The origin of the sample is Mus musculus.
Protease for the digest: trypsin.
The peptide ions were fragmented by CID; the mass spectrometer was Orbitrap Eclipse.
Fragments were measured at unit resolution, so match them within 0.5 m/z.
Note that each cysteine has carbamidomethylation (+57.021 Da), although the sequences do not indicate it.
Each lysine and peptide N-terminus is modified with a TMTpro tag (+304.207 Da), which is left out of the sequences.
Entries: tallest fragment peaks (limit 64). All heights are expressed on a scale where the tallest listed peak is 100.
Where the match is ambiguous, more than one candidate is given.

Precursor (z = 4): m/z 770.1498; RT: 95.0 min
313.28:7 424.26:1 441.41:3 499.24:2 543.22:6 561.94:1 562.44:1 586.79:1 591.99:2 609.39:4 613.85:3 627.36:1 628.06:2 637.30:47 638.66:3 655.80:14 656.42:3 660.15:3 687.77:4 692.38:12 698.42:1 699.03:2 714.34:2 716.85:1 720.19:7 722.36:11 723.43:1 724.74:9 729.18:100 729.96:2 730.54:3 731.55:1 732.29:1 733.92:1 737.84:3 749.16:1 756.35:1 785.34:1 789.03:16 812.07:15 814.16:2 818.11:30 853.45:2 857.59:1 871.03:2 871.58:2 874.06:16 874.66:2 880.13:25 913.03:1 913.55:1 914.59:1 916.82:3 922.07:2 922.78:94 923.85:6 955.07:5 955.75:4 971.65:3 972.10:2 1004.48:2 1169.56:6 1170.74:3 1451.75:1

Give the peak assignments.
y2 +FF	313.28
y3 +Q	441.41
y5 +SW	714.34
y10	1169.56
b12++	955.07
b12+++	637.30
b15+++ +PSA	722.36
b17+++ +EA	789.03
b18+++ +S	818.11
b19+++ +W	880.13
b20+++ +Q	922.78
b21+++ +F	971.65
y4-H2O	609.39
b19-H2O+++	874.06
b18-H2O+++ or b18-NH3+++	812.07
y10 M+1	1170.74

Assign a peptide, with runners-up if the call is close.
KVQHAPPEMGPQPSAEASWQFF
Estimated confidence: secure, 99%

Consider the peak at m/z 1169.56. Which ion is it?
The peak at m/z 1169.56 is assigned to y10, which represents the last 10 residues (PSAEASWQFF), charge 1+.

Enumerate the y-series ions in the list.
y2, y3, y5 and y10.

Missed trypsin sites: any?
Yes; the enzyme missed 1, after K1.